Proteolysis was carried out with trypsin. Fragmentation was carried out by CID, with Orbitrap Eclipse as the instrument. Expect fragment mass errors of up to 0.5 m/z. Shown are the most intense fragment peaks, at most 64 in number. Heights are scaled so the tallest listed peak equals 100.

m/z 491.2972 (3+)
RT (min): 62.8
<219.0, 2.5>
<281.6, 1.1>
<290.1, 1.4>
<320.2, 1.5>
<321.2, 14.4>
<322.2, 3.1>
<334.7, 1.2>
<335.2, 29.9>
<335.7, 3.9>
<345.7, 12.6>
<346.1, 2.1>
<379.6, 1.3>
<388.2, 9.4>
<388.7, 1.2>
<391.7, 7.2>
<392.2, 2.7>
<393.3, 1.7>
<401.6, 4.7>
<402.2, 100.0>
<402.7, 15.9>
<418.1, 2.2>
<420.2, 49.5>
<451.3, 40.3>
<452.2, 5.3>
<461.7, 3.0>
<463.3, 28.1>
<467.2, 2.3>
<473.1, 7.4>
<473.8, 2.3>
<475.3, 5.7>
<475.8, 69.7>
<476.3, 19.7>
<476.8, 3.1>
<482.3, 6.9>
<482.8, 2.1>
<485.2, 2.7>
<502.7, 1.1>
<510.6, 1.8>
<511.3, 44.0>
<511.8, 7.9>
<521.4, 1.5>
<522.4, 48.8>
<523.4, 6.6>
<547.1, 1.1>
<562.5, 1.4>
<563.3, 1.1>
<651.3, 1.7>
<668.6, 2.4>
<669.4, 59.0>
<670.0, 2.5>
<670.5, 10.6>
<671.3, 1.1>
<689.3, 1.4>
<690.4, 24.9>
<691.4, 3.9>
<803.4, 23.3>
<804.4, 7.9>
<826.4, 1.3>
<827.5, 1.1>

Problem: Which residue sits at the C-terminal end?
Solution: K (lysine).

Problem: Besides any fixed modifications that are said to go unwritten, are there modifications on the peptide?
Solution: Yes. Modification list: a TMTpro tag on the N-terminus and a TMTpro tag on K7.

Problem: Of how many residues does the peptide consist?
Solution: 7 residues.

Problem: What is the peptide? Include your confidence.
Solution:
#1 (+304.21)-EQQIFAK(+304.21), 99%

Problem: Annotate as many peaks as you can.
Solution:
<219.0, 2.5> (?)
<281.6, 1.1> (?)
<290.1, 1.4> (?)
<320.2, 1.5> (?)
<321.2, 14.4> (?)
<322.2, 3.1> (?)
<334.7, 1.2> (?)
<335.2, 29.9> (y3^2+)
<335.7, 3.9> (?)
<345.7, 12.6> (b3^2+)
<346.1, 2.1> (?)
<379.6, 1.3> (?)
<388.2, 9.4> (?)
<388.7, 1.2> (?)
<391.7, 7.2> (y4^2+)
<392.2, 2.7> (?)
<393.3, 1.7> (?)
<401.6, 4.7> (?)
<402.2, 100.0> (b4^2+)
<402.7, 15.9> (?)
<418.1, 2.2> (?)
<420.2, 49.5> (?)
<451.3, 40.3> (y1)
<452.2, 5.3> (y1 isotope)
<461.7, 3.0> (?)
<463.3, 28.1> (?)
<467.2, 2.3> (?)
<473.1, 7.4> (?)
<473.8, 2.3> (?)
<475.3, 5.7> (?)
<475.8, 69.7> (b5^2+)
<476.3, 19.7> (?)
<476.8, 3.1> (?)
<482.3, 6.9> (?)
<482.8, 2.1> (?)
<485.2, 2.7> (?)
<502.7, 1.1> (?)
<510.6, 1.8> (?)
<511.3, 44.0> (b6^2+)
<511.8, 7.9> (?)
<521.4, 1.5> (?)
<522.4, 48.8> (y2)
<523.4, 6.6> (y2 isotope)
<547.1, 1.1> (?)
<562.5, 1.4> (?)
<563.3, 1.1> (?)
<651.3, 1.7> (?)
<668.6, 2.4> (?)
<669.4, 59.0> (y3)
<670.0, 2.5> (?)
<670.5, 10.6> (?)
<671.3, 1.1> (?)
<689.3, 1.4> (?)
<690.4, 24.9> (b3)
<691.4, 3.9> (b3 isotope)
<803.4, 23.3> (b4)
<804.4, 7.9> (b4 isotope)
<826.4, 1.3> (?)
<827.5, 1.1> (?)

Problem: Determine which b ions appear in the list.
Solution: b3, b4, b5 and b6.

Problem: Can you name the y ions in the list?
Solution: y1, y2, y3 and y4.